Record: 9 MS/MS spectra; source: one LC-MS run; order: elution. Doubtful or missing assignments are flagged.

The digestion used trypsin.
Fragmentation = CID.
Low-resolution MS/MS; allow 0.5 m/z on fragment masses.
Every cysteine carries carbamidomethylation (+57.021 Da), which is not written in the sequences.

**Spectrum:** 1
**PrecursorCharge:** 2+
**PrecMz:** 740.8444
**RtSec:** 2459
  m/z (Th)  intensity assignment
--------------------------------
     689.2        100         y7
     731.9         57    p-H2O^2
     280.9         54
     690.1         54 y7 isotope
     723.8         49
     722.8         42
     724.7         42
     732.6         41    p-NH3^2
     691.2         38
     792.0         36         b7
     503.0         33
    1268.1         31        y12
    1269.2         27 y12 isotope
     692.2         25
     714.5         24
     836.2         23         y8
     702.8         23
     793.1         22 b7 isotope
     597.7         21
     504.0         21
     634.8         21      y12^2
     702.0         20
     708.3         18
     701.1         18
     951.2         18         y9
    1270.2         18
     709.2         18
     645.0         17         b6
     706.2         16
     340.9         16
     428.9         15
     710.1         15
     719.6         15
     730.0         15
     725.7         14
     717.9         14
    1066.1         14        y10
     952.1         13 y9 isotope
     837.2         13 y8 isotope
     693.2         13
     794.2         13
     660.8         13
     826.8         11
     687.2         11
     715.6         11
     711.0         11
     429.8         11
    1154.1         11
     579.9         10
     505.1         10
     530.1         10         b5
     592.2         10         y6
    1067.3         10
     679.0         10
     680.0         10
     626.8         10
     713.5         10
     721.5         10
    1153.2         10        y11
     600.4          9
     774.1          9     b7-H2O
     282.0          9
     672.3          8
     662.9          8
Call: VLDSDDFPSSGVDK
Match confidence: 0.99
PTMs: none
Order not fixed by the main ion series: V1-L2, S9-K14

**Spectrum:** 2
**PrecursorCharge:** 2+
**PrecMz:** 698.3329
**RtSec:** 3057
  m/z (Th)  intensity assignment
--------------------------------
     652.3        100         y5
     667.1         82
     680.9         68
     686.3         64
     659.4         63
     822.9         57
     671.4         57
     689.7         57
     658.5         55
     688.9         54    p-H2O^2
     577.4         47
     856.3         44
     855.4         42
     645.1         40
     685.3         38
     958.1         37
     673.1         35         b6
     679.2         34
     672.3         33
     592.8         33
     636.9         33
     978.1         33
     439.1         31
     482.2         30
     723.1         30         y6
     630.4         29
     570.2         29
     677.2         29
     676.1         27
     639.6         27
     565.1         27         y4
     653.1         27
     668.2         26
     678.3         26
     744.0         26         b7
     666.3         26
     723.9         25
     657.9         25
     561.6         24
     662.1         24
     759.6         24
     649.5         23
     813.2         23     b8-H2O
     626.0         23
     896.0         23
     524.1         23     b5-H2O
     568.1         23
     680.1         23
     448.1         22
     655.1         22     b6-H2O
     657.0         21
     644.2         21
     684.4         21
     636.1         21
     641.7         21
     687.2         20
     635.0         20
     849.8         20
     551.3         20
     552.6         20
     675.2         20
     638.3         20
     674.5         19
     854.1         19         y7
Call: EVIEAMASFNER
Match confidence: 0.40

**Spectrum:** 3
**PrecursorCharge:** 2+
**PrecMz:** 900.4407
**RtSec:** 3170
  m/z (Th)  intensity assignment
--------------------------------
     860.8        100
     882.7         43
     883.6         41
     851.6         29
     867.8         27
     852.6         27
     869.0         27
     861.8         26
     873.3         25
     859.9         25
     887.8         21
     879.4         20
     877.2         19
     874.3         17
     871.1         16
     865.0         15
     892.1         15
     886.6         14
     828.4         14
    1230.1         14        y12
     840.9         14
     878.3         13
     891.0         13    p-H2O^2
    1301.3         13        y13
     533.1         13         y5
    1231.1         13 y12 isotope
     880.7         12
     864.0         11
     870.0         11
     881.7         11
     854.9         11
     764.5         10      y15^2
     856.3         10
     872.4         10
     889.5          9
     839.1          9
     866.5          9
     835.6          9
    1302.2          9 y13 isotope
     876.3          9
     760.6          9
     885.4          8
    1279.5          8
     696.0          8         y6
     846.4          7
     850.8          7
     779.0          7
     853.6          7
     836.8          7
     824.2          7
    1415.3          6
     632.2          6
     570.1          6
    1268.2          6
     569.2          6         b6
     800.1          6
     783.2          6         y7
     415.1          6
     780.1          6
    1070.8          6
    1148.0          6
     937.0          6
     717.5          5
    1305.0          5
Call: DGVLLAADM[+15.9949]GGSYGSTLR via the M+1 peak
Match confidence: 0.30
Competing matches: DGVLIAADM[+15.9949]GGSYGSTLR via the M+1 peak [0.30]
The I/L forms fit the peaks equally well.

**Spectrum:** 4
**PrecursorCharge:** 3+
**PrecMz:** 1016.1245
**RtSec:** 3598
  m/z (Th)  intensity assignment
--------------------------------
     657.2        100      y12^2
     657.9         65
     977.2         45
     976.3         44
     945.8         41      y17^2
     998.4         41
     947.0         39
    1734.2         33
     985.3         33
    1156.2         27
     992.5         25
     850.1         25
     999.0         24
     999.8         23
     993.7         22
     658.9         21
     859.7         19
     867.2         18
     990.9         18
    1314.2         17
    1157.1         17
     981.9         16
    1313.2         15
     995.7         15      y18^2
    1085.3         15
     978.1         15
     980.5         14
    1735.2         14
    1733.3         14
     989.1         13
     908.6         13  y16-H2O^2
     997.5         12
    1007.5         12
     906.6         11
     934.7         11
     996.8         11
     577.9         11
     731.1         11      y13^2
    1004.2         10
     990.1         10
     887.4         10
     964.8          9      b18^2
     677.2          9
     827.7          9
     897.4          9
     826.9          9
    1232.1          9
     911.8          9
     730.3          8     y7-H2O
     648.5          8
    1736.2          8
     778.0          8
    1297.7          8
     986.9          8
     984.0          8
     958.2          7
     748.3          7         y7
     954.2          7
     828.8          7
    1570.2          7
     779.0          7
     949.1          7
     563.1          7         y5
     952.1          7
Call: LGLGIDEEETVGDEEM[+15.9949]PPLEEGQAEESK
Match confidence: 0.90
PTMs: oxidation on M16
Order not fixed by the main ion series: L1-T10, G12-E15, L19-E21, G22-Q23, A24-K28

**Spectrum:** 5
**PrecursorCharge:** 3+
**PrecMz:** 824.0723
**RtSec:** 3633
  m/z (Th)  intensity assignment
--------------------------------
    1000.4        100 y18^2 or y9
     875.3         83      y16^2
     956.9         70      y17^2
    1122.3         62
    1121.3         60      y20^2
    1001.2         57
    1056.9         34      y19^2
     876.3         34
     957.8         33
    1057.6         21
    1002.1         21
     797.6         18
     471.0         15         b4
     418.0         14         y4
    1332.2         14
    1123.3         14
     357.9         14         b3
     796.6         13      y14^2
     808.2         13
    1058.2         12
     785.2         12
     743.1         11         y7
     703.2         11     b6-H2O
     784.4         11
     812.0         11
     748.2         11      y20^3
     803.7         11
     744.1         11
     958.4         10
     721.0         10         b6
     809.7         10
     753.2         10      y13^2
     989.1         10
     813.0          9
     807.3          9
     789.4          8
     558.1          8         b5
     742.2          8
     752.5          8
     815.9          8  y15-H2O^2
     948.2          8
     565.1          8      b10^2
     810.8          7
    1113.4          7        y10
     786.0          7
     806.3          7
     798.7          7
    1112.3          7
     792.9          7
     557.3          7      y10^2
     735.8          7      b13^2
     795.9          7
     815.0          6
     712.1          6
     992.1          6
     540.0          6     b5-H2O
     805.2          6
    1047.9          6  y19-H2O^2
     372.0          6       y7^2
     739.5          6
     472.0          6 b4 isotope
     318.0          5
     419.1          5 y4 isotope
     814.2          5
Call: VEELSYTGSYLDIEKPIN[+0.9840]AGDR
Match confidence: 0.85
PTMs: deamidation on N18
Order not fixed by the main ion series: V1-E2, T7-G8, L11-D12, E14-K15, P16-N18, A19-R22

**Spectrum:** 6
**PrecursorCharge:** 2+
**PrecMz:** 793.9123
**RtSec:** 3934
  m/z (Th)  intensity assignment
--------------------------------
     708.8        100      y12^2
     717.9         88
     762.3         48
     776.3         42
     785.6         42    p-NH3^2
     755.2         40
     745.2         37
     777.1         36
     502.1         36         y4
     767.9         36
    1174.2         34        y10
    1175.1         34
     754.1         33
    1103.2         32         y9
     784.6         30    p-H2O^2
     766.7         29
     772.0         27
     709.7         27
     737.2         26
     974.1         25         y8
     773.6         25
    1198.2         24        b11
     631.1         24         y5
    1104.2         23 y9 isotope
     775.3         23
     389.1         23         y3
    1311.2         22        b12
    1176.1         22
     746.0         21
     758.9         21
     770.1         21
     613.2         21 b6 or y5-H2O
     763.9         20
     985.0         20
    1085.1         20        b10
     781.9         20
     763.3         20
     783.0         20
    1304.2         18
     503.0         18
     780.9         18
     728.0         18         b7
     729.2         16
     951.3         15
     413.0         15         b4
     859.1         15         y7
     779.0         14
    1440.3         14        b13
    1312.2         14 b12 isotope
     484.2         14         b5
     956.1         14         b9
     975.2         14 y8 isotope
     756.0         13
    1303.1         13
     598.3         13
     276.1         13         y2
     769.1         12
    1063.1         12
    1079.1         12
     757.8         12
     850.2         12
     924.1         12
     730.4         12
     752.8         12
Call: AVLEAEDDLELLEK
Match confidence: 0.99
PTMs: none
Order not fixed by the main ion series: A1-V2, L3-E4, D8-L9

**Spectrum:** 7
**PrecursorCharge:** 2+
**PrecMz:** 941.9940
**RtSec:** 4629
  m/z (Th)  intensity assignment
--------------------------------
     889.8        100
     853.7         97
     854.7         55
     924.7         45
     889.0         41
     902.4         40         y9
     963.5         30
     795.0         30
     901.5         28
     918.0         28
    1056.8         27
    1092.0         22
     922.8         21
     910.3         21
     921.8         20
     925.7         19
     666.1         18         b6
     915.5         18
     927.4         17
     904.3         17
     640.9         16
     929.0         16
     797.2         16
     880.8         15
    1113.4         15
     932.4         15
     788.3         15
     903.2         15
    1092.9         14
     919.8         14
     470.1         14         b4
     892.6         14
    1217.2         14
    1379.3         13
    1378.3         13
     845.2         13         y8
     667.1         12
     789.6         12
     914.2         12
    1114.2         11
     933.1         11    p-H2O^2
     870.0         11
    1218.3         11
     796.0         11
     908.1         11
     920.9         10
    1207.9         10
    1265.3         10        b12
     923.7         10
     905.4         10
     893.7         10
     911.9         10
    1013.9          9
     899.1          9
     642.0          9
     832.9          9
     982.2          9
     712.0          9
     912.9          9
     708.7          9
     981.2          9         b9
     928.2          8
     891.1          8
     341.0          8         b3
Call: LINEPVEGEGNLLSQLAS
Match confidence: 0.75

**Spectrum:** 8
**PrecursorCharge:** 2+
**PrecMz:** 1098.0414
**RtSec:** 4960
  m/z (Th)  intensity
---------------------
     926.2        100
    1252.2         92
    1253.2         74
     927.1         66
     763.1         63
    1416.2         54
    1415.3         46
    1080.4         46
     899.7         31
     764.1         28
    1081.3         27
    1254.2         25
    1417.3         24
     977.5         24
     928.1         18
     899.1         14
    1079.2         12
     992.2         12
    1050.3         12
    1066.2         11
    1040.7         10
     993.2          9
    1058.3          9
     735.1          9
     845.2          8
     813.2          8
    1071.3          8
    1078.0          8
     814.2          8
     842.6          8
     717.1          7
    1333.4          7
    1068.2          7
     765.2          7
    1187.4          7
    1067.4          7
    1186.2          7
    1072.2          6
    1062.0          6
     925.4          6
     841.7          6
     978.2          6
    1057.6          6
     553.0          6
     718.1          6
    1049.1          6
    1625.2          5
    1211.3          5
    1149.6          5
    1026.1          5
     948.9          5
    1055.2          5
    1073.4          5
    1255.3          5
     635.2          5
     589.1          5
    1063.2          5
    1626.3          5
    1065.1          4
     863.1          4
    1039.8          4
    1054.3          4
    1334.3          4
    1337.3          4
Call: unassigned

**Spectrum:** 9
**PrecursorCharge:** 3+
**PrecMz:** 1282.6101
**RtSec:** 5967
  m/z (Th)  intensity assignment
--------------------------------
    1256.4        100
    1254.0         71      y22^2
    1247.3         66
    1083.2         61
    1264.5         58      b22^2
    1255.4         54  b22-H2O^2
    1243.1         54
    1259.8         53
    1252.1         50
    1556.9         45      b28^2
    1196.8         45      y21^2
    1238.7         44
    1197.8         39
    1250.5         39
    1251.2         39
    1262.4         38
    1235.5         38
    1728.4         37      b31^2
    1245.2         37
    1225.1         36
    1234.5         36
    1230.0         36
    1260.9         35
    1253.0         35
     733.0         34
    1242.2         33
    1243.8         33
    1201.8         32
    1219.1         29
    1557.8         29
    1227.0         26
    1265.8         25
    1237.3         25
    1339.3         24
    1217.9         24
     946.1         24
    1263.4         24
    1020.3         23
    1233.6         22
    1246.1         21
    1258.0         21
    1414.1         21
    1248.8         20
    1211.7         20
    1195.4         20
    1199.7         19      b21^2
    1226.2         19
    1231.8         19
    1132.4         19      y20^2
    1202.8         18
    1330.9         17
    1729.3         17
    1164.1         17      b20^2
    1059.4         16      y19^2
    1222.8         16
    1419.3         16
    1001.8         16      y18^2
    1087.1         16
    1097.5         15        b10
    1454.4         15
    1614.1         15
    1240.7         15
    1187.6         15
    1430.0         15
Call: QLPYLVGNIVEILEM[+15.9949]NPEEEAEEDGANVDLDSQR via the M+1 peak
Match confidence: 0.90
PTMs: oxidation on M15
Order not fixed by the main ion series: Q1-V10, E11-I12, P17-E20, E23-V28, D29-D31, S32-R34